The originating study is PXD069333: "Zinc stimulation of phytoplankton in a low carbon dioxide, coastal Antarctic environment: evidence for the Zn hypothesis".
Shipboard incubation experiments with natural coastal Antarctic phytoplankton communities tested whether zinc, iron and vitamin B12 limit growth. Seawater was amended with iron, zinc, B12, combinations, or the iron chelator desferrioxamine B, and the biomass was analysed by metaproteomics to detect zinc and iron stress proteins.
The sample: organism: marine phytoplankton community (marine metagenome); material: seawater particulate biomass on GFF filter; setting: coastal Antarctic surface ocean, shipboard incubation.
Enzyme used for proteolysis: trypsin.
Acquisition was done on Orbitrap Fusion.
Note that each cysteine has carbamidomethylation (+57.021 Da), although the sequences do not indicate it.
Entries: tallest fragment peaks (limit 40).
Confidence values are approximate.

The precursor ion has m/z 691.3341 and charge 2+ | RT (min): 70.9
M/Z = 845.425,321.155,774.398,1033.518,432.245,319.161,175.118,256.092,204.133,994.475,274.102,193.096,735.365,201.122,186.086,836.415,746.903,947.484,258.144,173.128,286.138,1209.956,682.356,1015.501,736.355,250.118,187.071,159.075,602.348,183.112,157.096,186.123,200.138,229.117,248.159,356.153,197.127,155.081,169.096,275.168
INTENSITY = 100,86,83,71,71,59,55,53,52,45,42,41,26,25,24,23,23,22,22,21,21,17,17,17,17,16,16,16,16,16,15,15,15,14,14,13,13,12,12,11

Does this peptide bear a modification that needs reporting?
No, none.

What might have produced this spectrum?
AGGYSTAGDAVLDGK
Certainty: 99%

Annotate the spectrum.
845.43: y9, 774.40: y8, 1033.52: y11, 432.25: y4, 319.16: y3, 204.13: y2, 186.09: b3, 286.14: int(DAV), 1015.50: y11-H2O, 602.35: y6, 186.12: y2-H2O

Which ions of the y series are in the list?
y2, y3, y4, y6, y8, y9 and y11.

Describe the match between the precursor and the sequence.
The theoretical m/z is 691.3333, which gives an error of +1.1 ppm.

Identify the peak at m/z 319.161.
The peak at m/z 319.161 belongs to y3, i.e. the last 3 residues (DGK), charge 1+.